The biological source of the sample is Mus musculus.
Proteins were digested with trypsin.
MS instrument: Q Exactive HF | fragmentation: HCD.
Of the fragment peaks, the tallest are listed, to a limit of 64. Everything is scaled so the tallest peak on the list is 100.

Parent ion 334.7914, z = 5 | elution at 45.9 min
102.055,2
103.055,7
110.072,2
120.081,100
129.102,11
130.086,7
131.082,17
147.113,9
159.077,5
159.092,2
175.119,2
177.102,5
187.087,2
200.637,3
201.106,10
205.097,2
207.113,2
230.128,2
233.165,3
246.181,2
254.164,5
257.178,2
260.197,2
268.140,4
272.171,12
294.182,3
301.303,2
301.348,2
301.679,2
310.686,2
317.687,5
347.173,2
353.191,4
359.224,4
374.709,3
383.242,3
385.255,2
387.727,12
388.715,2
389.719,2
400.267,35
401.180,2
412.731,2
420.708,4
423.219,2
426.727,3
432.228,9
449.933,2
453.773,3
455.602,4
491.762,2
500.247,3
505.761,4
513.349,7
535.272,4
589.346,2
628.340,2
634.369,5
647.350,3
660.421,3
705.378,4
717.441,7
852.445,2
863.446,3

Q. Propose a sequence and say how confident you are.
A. FSAPRHGSLGFLPRK (prob. 99%)

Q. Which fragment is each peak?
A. 147.113 [y1] | 400.267 [y3] | 200.637 [y3++] | 513.349 [y4] | 257.178 [y4++] | 660.421 [y5] | 717.441 [y6] | 359.224 [y6++] | 634.369 [y11++] | 455.602 [y12+++] | 420.708 [b8++] | 505.761 [b10++] | 129.102 [y1-H2O] | 130.086 [y1-NH3] | 383.242 [y3-NH3] | 207.113 [a2] | 131.082 [internal-SA-CO] | 159.077 [internal-SA] | 177.102 [internal-GF-CO] | 205.097 [internal-GF] | 535.272 [internal-PRHGS] | 110.072 [H immonium] | 120.081 [F immonium]

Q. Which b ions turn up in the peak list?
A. b8 and b10.